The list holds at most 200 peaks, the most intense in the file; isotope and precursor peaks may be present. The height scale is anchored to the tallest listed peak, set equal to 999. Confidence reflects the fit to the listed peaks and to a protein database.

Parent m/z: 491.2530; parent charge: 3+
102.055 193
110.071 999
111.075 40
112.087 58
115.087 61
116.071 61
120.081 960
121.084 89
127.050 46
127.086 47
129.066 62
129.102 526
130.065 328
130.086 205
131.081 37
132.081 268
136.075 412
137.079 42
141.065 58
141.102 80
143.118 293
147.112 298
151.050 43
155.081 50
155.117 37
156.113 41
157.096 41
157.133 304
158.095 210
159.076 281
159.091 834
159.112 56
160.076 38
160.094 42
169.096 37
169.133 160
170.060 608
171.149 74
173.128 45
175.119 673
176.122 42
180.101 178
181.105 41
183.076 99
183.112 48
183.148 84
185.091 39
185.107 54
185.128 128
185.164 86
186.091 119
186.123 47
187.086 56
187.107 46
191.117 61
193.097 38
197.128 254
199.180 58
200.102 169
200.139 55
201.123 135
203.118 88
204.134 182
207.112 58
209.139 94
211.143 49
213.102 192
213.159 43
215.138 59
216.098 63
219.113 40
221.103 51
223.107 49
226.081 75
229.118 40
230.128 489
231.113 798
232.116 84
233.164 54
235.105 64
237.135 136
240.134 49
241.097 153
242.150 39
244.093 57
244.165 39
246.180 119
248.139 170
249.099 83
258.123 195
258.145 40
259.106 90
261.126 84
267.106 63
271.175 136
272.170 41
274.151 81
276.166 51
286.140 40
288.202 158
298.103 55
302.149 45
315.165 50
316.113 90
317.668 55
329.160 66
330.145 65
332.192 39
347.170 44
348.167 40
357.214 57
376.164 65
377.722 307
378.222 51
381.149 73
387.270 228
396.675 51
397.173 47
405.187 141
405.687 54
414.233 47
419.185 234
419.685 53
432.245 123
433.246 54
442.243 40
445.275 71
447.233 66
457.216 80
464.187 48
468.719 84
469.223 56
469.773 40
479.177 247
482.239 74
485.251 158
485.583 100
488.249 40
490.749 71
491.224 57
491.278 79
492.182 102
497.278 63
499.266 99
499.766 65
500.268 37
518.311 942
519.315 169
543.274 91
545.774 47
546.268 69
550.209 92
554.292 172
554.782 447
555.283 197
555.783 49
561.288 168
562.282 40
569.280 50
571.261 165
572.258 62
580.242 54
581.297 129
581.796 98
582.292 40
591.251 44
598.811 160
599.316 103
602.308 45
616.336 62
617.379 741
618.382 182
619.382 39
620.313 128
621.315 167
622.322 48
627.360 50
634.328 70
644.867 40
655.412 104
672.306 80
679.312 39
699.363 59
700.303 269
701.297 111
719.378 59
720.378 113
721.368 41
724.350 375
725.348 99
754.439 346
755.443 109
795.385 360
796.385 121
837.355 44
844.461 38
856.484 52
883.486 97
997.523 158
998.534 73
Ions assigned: 102.055 = imm. E; 110.071 = imm. H; 111.075 = imm. H+i; 112.087 = imm. R-17; 120.081 = imm. F; 121.084 = imm. F+i; 175.119 = y1; 176.122 = y1+i; 185.164 = internal VI-28; 191.117 = internal FA-28; 200.102 = internal AQ; 209.139 = internal HV-28; 213.159 = internal VI; 216.098 = internal NE-28; 219.113 = internal FA; 226.081 = internal NE-18; 237.135 = internal HV; 244.093 = internal NE; 248.139 = a2; 249.099 = internal EH-18; 258.123 = b2-18; 259.106 = b2-17; 267.106 = internal EH; 271.175 = y2-17; 288.202 = y2; 329.160 = b3-18; 330.145 = b3-17; 347.170 = b3; 377.722 = y6^2; 378.222 = y6^2+i; 381.149 = internal NEH; 387.270 = y3; 419.185 = b7-18^2; 419.685 = b7-18^2+i; 442.243 = y7^2; 457.216 = b4-18; 468.719 = b8-18^2; 469.223 = b8-18^2+i; 485.251 = parent-18^3; 485.583 = parent-18^3+i; 499.266 = y8^2; 499.766 = y8^2+i; 500.268 = y8^2+2i; 518.311 = y4; 519.315 = y4+i; 554.292 = y9-18^2; 554.782 = y9-17^2; 555.283 = y9-17^2+i; 555.783 = y9-17^2+2i; 571.261 = b5-18; 598.811 = y10^2; 599.316 = y10^2+i; 617.379 = y5; 618.382 = y5+i; 619.382 = y5+2i; 700.303 = b6-18; 754.439 = y6; 755.443 = y6+i; 837.355 = b7-18; 883.486 = y7; 997.523 = y8; 998.534 = y8+i
Putative peptide: QFAQNEHVMVIR
Assignment confidence: 0.99
PTMs: none
Chemical formula: C64H102N20O18S
Calculated mass: 1470.7402 Da
Mass error: -2.0 ppm
Cleavages seen: 10 of 11
From protein: Alanine glyoxylate aminotransferase (PHATRDRAFT_49601, B7GB64)
Location: 122-133
Neutral mass: 1470.737 Da
Order taken from the database: Q1-F2
Further peaks fit a co-eluting peptide: LAPVVHNSPILQGK/3 at m/z 491.62, with 147.112 = y1; 185.128 = b2; 204.134 = y2; 332.192 = y3; 445.275 = y4; 655.412 = y6; 856.484 = y8

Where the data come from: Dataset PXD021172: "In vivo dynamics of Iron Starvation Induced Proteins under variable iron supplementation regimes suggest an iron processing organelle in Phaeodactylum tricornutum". Sample species: Phaeodactylum tricornutum. Conditions of this sample: material: cells. For digestion, trypsin was used. Source instrument: Q Exactive Plus.